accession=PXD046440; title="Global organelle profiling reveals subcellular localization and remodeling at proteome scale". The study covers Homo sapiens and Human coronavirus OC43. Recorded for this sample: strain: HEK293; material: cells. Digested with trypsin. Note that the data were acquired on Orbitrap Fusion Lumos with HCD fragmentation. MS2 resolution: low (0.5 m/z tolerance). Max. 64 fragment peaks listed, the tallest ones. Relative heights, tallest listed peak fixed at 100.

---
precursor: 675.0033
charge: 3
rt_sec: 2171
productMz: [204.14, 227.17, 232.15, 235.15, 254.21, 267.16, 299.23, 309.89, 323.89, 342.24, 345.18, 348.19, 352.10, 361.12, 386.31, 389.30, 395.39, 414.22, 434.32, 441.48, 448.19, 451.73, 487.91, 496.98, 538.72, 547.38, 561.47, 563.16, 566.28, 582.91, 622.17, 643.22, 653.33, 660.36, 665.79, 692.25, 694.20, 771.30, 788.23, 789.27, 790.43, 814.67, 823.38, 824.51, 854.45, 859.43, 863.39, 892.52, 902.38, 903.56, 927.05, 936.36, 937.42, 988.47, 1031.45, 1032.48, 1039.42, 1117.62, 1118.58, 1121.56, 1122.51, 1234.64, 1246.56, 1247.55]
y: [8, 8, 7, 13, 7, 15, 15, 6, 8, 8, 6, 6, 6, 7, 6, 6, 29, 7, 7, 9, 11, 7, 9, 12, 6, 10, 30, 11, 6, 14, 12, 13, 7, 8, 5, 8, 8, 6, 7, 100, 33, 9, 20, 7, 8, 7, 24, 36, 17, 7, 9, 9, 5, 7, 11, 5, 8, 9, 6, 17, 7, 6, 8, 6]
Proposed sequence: (cam)-IKPHLMSQELPEDWDK (80%)
Matched peaks: 789.27 [y6], 790.43 [y6 13C], 561.47 [b9++], 395.39 [y6++], 863.39 [y14++], 902.38 [y7], 1121.56 [b9], 267.16 [b4++], 299.23 [b2], 496.98 [b8++], 563.16 [y4], 448.19 [y3], 1031.45 [y8], 814.67 [y13++], 927.05 [y15++], 487.91 [b8-H2O++ or b12+++], 323.89 [b5++], 692.25 [y5], 1246.56 [y10], 451.73 [y7++], 903.56 [y7 13C], 1122.51 [b9 13C], 1234.64 [b10], 389.30 [b6++], 771.30 [y6-H2O], 1247.55 [y10 13C], 1032.48 [y8 13C]